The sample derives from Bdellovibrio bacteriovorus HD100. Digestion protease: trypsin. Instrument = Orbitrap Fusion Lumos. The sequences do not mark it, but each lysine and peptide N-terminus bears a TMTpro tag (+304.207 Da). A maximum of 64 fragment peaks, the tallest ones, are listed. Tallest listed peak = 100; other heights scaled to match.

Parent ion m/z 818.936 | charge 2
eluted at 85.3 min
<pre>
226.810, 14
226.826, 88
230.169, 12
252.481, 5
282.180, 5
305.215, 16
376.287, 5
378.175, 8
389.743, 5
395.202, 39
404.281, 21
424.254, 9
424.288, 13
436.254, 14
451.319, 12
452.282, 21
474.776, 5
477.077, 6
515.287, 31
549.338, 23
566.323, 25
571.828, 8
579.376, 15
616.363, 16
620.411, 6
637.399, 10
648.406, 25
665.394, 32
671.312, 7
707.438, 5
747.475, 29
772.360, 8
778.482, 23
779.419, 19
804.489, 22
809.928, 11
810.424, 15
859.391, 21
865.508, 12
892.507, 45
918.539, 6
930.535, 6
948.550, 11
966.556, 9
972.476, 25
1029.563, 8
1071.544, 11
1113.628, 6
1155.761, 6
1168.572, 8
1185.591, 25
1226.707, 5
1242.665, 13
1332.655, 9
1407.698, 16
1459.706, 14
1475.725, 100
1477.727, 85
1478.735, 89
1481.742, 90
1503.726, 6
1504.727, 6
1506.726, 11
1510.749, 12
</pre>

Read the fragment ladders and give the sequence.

The precursor sits at m/z 818.936 with charge 2+, so the neutral mass is 1635.857 Da.

The y-ion series, read from the C-terminus, with a start of 19.018 (water plus a proton):
y ion 395.202: +376.184 = an unread stretch
y ion 671.312: +276.110 = a gap consistent with E + F
y ion 772.360: +101.048 = T
y ion 859.391: +87.031 = S
y ion 972.476: +113.085 = L/I
y ion 1071.544: +99.068 = V
y ion 1185.591: +114.047 = N
Subtract the last y ion from the whole peptide (MH+): 451.27 = F with the terminal +304.21

Starting from a proton (1.007), the b series reads from the N-terminus:
b1 452.282: +451.275 = F with the terminal +304.21
b2 566.323: +114.041 = N
b3 665.394: +99.071 = V
b4 778.482: +113.088 = L/I
b5 865.508: +87.026 = S
b6 966.556: +101.048 = T
b7 1113.628: +147.072 = F
b8 1242.665: +129.037 = E
Difference between MH+ less water and the last b ion: 376.19 = an unread stretch

So far the sequence reads FNVLSTFE{376.184}, with masses in place of the unread parts. Any L could be I.

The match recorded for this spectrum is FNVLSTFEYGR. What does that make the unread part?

376.184 Da is YGR, whose residues add up to 376.186.
Whole peptide: calculated 1635.858 Da, measured 1635.857.

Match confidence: 0.99
Interpreted peaks:
  305.215 intact tag
  378.175 y3-NH3
  395.202 y3
  424.288 a1
  452.282 b1
  566.323 b2
  637.399 a3
  665.394 b3
  671.312 y5
  772.360 y6
  778.482 b4
  809.928 parent-H2O^2+
  810.424 parent-NH3^2+
  859.391 y7
  865.508 b5
  948.550 b6-H2O
  966.556 b6
  972.476 y8
  1071.544 y9
  1113.628 b7
  1185.591 y10
  1242.665 b8
Likely also present: VPDYIHLPLALNPQGAK, charge 3, m/z 818.82; its peaks: y1 451.319, y3 579.376, b3 616.363, y4 707.438, b4 779.419, y5 804.489, b5 892.507, b6 1029.563